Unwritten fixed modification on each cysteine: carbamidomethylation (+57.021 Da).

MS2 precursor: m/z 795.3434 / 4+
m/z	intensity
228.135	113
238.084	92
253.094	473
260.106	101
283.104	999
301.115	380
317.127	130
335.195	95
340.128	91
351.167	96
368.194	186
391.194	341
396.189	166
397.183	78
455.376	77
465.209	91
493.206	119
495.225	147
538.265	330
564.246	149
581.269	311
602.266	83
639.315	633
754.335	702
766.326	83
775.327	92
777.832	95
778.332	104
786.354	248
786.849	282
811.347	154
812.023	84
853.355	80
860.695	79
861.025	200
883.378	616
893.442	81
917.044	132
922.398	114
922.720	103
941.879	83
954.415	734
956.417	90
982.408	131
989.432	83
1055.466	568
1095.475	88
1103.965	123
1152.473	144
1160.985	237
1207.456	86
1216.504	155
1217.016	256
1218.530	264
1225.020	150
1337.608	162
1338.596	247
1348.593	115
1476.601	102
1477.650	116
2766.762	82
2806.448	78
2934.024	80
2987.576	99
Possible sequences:
1) EGNLNAMQNDDDKEKEEYTAEDTFSER, 99%
Modifications: none | Elemental formula: C129H196N36O56S | Theoretical neutral mass: 3177.3317 Da | Error: +4.0 ppm | Bonds covered: 15 of 26
Fragment ions: 228.135 is internal NL, 260.106 is internal MQ, 283.104 is b(3)-H2O+, 301.115 is b(3)+, 317.127 is internal NAM, 391.194 is y(3)+, 396.189 is b(4)-H2O+, 538.265 is y(4)+, 581.269 is b(6)-H2O+, 639.315 is y(5)+, 754.335 is y(6)+, 860.695 is y(21)+++, 861.025 is y(21)+++ isotope, 883.378 is y(7)+, 922.398 is y(23)+++, 954.415 is y(8)+, 1055.466 is y(9)+, 1103.965 is y(18)++, 1152.473 is y(19)-NH3++, 1160.985 is y(19)++, 1216.504 is y(20)-NH3++, 1217.016 is y(20)-NH3++ isotope, 1218.530 is y(10)+, 1225.020 is y(20)++, 1476.601 is y(12)+

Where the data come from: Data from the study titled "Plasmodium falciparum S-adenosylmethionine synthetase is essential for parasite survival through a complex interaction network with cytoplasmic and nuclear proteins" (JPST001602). Sample conditions: organism: Plasmodium falciparum; strain: NF54; extract: streptavidin pull-down of biotinylated proteins; method: nanoLC-MS/MS Orbitrap Exploris 480 DDA positive mode. The digestion used trypsin. Fragmentation mode: HCD.